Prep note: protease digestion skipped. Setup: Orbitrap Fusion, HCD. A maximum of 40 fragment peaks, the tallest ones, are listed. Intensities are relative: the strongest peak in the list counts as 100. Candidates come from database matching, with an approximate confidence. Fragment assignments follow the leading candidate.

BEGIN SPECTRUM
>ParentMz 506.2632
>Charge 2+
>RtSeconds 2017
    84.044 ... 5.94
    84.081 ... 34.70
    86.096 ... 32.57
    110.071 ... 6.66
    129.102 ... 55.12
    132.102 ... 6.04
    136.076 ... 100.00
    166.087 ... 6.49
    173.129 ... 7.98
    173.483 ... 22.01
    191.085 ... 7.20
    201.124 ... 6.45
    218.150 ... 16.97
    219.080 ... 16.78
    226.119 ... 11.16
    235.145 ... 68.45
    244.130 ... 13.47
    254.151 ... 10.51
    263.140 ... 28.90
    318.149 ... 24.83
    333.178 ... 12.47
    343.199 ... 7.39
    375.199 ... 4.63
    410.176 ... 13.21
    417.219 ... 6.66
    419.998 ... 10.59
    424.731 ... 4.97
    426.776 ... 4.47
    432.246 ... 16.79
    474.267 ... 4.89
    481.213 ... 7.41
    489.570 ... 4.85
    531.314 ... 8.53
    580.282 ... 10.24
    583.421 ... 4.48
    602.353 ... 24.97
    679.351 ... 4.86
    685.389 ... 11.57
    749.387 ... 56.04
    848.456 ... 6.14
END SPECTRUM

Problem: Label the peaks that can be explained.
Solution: {"136.076": "imm. Y", "235.145": "a2", "749.387": "y7", "84.081": "imm. K-NH3", "263.140": "b2", "602.353": "y6", "318.149": "int. VM(ox)A", "218.150": "y2", "432.246": "y4", "219.080": "int. M(ox)A", "244.130": "int. DK", "410.176": "b3", "333.178": "y3", "685.389": "y7-CH4SO", "580.282": "b5", "531.314": "y5", "481.213": "b4", "343.199": "y7-CH4SO++", "191.085": "int. M(ox)A-CO", "417.219": "int. VM(ox)AV", "201.124": "y2-NH3", "848.456": "y8", "424.731": "y8++", "474.267": "parent-CH4SO++", "679.351": "b6", "375.199": "y7++"}

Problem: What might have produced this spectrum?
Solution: YVM(ox)AVVDKA
Certainty: near certain

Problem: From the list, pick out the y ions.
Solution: y2, y3, y4, y5, y6, y7 and y8.

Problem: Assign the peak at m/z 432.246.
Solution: The peak at m/z 432.246 belongs to y4, i.e. the last 4 residues (VDKA), charge 1+.